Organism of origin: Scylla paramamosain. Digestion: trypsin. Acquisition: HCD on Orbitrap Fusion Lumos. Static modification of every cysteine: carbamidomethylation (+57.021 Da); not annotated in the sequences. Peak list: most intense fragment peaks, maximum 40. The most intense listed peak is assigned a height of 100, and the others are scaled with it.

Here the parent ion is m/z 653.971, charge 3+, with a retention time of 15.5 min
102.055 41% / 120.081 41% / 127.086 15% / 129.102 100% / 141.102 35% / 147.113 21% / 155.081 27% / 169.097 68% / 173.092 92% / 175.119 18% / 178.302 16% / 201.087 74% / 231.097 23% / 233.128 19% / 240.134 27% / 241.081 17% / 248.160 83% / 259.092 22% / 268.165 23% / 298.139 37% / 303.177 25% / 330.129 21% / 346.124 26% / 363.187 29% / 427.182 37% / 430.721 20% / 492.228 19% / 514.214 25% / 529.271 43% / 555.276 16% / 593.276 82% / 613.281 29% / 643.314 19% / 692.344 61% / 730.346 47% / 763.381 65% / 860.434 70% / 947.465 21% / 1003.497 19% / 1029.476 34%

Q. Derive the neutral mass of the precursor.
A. By the relation M = (m/z − 1.00728) × 3, M is 1958.891 Da.

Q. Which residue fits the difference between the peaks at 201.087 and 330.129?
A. A residue mass of 129.043, that of glutamate (E), matches the observed gap of 129.042.

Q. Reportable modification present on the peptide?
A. None.

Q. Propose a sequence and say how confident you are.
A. AEEEKPAEESPAVTEDTK
Confidence: 99%

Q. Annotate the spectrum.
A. 129.102 [y1-H2O]; 173.092 [a2]; 248.160 [y2]; 593.276 [y5]; 201.087 [b2]; 860.434 [y8]; 169.097 [int PA]; 763.381 [y7]; 692.344 [y6]; 102.055 [imm(E)]; 298.139 [int PAE]; 427.182 [int PAEE]; 141.102 [int PA-CO]; 613.281 [int PAVTED]; 363.187 [y3]; 346.124 [int EES]; 514.214 [int PAEES]; 268.165 [int PAV]; 231.097 [int TE]; 259.092 [int EE]; 330.129 [b3]; 147.113 [y1]; 947.465 [y9]; 430.721 [y8++]; 492.228 [y4]; 241.081 [int EE-H2O]

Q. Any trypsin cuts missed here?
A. None.

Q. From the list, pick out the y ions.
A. y1, y2, y3, y4, y5, y6, y7, y8 and y9.

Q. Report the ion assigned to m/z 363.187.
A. Peak at m/z 363.187, assigned y3: the last 3 residues (DTK), charge 1+.

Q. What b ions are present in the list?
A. b2 and b3.